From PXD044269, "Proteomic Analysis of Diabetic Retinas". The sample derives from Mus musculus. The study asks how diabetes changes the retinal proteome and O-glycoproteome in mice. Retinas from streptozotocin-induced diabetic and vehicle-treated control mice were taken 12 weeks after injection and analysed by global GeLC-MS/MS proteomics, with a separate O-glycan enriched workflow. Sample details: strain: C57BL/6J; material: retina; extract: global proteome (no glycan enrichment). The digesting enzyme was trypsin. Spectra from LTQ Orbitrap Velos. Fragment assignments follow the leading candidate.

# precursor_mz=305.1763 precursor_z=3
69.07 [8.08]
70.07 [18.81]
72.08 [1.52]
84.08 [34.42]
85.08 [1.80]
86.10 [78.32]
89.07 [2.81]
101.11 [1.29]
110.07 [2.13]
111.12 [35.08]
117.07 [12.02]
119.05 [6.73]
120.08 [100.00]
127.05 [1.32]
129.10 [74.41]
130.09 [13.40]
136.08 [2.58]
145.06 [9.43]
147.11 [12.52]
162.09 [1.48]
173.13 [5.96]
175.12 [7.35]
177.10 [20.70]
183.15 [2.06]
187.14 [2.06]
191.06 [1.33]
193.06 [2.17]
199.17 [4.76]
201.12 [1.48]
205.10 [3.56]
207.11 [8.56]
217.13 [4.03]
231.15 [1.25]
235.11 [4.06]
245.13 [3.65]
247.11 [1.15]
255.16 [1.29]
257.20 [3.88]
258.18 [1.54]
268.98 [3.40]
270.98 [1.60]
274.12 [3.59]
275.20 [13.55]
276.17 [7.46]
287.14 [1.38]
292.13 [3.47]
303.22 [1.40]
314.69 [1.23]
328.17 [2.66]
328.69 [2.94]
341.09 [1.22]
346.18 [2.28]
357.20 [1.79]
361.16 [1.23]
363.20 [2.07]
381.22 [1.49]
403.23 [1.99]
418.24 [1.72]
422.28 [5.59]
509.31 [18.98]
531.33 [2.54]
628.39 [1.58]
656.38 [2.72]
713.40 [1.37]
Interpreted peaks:
y1 +K	147.11
y3 +FK	422.28
y4 +S	509.31
y4++	255.16
y5 +F	656.38
y5++	328.69
y6 +G	713.40
y6++	357.20
b2 +LS	201.12
y1-H2O	129.10
y2-H2O	257.20
y2-NH3	258.18
a2	173.13
int(SFK)	363.20
imm. K-NH3	84.08
imm. L/I	86.10
imm. K	101.11
imm. F	120.08
Interpretation: LSGFSFKK (confidence 0.99)
Modified residues: none
Molecular formula: C44H68N10O11
Calculated monoisotopic mass: 912.5069 Da
Error: +0.2 ppm
Explained intensity: 60%
Cleavages seen: 5 of 7
Protein match: Myristoylated alanine-rich C-kinase substrate (Marcks, P26645)
Taxon: Mus musculus
Measured neutral mass: 912.507 Da